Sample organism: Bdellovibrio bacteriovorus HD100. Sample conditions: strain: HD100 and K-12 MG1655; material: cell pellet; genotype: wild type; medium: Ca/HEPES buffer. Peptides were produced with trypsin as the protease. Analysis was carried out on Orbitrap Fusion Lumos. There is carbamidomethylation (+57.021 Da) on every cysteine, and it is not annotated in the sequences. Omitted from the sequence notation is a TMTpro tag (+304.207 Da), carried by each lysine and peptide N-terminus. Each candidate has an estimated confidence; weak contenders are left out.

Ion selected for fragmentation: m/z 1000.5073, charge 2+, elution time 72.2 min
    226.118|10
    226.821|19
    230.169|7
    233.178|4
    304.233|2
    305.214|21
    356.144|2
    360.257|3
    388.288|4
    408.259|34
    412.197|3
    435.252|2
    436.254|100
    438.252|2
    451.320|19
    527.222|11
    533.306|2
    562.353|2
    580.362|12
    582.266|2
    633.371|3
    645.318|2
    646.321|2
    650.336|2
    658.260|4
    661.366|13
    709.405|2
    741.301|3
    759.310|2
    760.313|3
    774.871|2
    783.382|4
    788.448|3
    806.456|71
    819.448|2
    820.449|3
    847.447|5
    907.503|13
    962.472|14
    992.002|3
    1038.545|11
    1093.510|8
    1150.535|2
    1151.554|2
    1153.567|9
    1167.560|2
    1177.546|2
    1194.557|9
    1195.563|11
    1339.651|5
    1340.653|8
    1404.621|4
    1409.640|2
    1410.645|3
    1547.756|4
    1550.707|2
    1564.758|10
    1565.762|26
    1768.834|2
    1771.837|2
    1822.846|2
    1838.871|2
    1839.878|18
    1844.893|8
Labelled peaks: 226.118 [internal PQ], 305.214 [tag ion], 356.144 [internal PEE], 408.259 [a1], 412.197 [internal PQW], 436.254 [b1], 451.320 [y1], 527.222 [internal PQWD], 533.306 [b2], 562.353 [y2-H2O], 580.362 [y2], 633.371 [a3], 658.260 [internal PQWDM], 661.366 [b3], 709.405 [y3], 759.310 [internal PQWDMT], 788.448 [y4-H2O], 806.456 [y4], 819.448 [a4], 847.447 [b4], 907.503 [y5], 962.472 [b5], 992.002 [parent-NH3^2+], 1038.545 [y6], 1093.510 [b6], 1153.567 [y7], 1194.557 [b7], 1195.563 [b7 iso1], 1339.651 [y8], 1564.758 [y10]
Possible sequences:
* MPQWDMTPEEK [secure, 99%]
Mods: only the fixed ones
Chemical formula: C76[13C]14H140N16[15N]4O26S2
Theoretical neutral mass: 1999.0040 Da
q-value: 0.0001
Taxon: Bdellovibrio bacteriovorus
Observed mass: 1999.000 Da
Order not fixed by the main ion series: none